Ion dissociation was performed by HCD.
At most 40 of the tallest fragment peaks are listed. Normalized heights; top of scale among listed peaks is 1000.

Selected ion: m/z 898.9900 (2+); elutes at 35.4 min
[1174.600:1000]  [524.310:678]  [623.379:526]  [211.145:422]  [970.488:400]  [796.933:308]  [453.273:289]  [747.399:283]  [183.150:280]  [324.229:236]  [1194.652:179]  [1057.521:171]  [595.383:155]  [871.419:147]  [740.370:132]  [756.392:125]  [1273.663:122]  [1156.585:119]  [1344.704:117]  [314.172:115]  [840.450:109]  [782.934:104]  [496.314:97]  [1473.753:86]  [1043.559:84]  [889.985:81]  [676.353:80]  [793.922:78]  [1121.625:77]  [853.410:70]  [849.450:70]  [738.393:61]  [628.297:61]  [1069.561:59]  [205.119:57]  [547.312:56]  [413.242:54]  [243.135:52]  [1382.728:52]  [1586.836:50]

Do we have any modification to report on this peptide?
No modifications to list.

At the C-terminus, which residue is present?
Valine (V).

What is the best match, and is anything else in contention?
1) PLLEAVPKTGDEKDVSV (prob. 99%)

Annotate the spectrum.
- y_2, 205.119
- y_5, 547.312
- y_6, 676.353
- y_11, 1174.600
- y_12, 1273.663
- y_13, 1344.704
- y_14, 1473.753
- y_15, 1586.836
- y_15^2, 793.922
- b_2, 211.145
- b_3, 324.229
- b_4, 453.273
- b_5, 524.310
- b_6, 623.379
- b_11, 1121.625
- b_14^2, 747.399
- b_15^2, 796.933
- b_16^2, 840.450
- y_11-18, 1156.585
- b_14-18^2, 738.393
- a_2, 183.150
- a_5, 496.314
- a_6, 595.383
- precursor-18^2, 889.985
- internal-LE, 243.135
- internal-LEA, 314.172
- internal-LEAV, 413.242
- internal-PKTGDE, 628.297

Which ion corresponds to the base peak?
The peak at m/z 1174.600 is assigned to y_11, which represents the last 11 residues (PKTGDEKDVSV), charge 1+.